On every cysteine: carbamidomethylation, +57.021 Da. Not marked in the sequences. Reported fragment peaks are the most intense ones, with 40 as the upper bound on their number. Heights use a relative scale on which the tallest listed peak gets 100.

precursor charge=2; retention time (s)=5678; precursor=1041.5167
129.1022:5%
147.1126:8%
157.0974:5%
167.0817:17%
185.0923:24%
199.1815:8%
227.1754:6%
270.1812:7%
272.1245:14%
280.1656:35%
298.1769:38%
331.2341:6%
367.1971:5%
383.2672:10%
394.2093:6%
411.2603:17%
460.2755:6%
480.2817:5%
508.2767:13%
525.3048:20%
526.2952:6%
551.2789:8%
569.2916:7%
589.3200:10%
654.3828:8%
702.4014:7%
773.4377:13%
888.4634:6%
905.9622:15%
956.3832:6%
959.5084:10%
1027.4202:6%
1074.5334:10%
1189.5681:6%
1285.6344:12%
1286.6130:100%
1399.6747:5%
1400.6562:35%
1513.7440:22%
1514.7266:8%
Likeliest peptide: DGVPSILNPDDAN[+0.9840]ALEEALK [almost certain, 99%]
Monoisotopic mass: 2081.0164 Da; Error: +1.2 ppm; Bond coverage: 14 of 19; Protein: Electron transfer flavoprotein small subunit (etfB1, Q188I4); Protein positions: 28-47; Species: Clostridioides difficile; Neutral mass: 2081.019 Da
Fragment assignments: y(1) +K at 147.11, y(3) +AL at 331.23, y(4) +E at 460.28, y(5) +E at 589.32, y(6) +L at 702.40, y(7) +A at 773.44, y(8) +N[+0.9840] at 888.46, y(9) +A at 959.51, y(10) +D at 1074.53, y(11) +D at 1189.57, y(12) +P at 1286.61, y(13) +N at 1400.66, y(14) +L at 1513.74, y(17)^2 +PSI at 905.96, b(3) +DGV at 272.12, b(6) +PSI at 569.29, y(1)-H2O at 129.10, b(6)-H2O at 551.28, int GV at 157.10, int PS-H2O at 167.08, int PS at 185.09, int IL-CO at 199.18, int IL at 227.18, int PSI-H2O at 280.17, int PSI at 298.18, int PSIL at 411.26, int PSILN at 525.30

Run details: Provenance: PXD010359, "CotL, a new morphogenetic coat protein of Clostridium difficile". Source organism: Clostridioides difficile 630. Conditions of this sample: strain: 630; material: spores; extract: total spore proteins, urea 8 M. Cleavage enzyme: trypsin. Tandem mass spectra were obtained on Q Exactive HF by means of HCD fragmentation.